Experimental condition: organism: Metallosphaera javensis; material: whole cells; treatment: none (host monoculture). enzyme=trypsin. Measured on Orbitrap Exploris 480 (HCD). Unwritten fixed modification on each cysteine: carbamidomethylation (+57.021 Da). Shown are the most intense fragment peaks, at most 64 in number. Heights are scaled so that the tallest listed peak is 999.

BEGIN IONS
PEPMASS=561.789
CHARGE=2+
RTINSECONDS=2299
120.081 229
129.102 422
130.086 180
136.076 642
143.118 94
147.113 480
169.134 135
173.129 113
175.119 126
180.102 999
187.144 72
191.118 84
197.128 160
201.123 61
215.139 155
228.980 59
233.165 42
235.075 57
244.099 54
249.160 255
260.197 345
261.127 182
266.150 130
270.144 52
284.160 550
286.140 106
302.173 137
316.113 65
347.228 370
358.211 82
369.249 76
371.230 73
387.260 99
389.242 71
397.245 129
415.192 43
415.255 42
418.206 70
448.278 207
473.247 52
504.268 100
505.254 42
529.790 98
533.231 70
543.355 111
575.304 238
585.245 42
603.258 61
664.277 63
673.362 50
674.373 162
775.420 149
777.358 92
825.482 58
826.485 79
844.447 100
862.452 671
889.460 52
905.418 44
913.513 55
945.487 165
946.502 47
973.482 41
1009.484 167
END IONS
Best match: IM[Oxidation]STVADELK (99%)
PTMs: oxidation on M2 | Theoretical neutral mass: 1121.5638 Da | Share of listed intensity explained: 45% | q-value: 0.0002 | Residues whose order the peaks leave open: none
Fragment ions:
862.452,y_8
284.160,b_3-CH4SO
147.113,y_1
129.102,y_1-H2O
260.197,y_2
575.304,y_5
261.127,b_2
130.086,y_1-NH3
1009.484,y_9
945.487,y_9-CH4SO
674.373,y_6
197.128,b_2-CH4SO
775.420,y_7
286.140,internal VAD
844.447,y_8-H2O
504.268,y_4
529.790,precursor-CH4SO(2+)
371.230,y_3-H2O
389.242,y_3
316.113,internal ADE